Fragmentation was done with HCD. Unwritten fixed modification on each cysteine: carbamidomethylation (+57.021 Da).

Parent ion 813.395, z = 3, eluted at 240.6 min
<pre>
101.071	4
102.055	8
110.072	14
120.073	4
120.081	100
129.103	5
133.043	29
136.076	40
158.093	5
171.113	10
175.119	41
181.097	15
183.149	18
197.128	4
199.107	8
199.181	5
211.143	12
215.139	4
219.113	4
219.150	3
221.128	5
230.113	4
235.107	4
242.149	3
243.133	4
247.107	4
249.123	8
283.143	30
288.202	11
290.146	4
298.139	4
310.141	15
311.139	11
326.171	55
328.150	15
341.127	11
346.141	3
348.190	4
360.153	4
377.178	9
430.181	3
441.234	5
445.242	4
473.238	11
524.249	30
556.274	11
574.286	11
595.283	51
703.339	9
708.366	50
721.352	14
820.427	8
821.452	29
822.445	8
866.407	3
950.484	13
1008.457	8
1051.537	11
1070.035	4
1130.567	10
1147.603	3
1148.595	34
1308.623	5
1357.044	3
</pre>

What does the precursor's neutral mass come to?
The m/z less the proton mass (1.00728), all multiplied by 3, is 2437.163 Da.

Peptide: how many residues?
The peptide is 20 residues long.

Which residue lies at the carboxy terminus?
Arginine, symbol R.

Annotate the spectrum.
| m/z | ion |
|---|---|
| 175.119 | y1 +R |
| 290.146 | y2 +N(deam) |
| 377.178 | y3 +S |
| 524.249 | y4 +F |
| 595.283 | y5 +A |
| 708.366 | y6 +I |
| 821.452 | y7 +I |
| 950.484 | y8 +E |
| 1051.537 | y9 +T |
| 1148.595 | y10 +P |
| 1308.623 | y11 +C |
| 311.139 | b2 +FY |
| 1130.567 | b9 |
| 158.093 | y1-NH3 |
| 360.153 | y3-NH3 |
| 866.407 | b7-H2O |
| 283.143 | a2 |
| 171.113 | internal-PT-CO |
| 181.097 | internal-PT-H2O |
| 183.149 | internal-PL-CO |
| 199.107 | internal-PT |
| 211.143 | internal-PL |
| 215.139 | internal-EI-CO |
| 219.113 | internal-AF |
| 221.128 | internal-FT-CO |
| 235.107 | internal-FS |
| 243.133 | internal-EI |
| 249.123 | internal-FT |
| 310.141 | internal-PTE-H2O |
| 326.171 | internal-PLD |
| 328.150 | internal-PTE |
| 348.190 | internal-TFV |
| 441.234 | internal-PTEI |
| 473.238 | internal-PLDF |
| 574.286 | internal-PLDFT |
| 721.352 | internal-PLDFTF |
| 102.055 | imm E |
| 120.081 | imm F |
| 133.043 | imm C(cam) |
| 136.076 | imm Y |

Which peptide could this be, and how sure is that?
FYPLDFTFVCPTEIIAFSN(deam)R
ID confidence: 0.99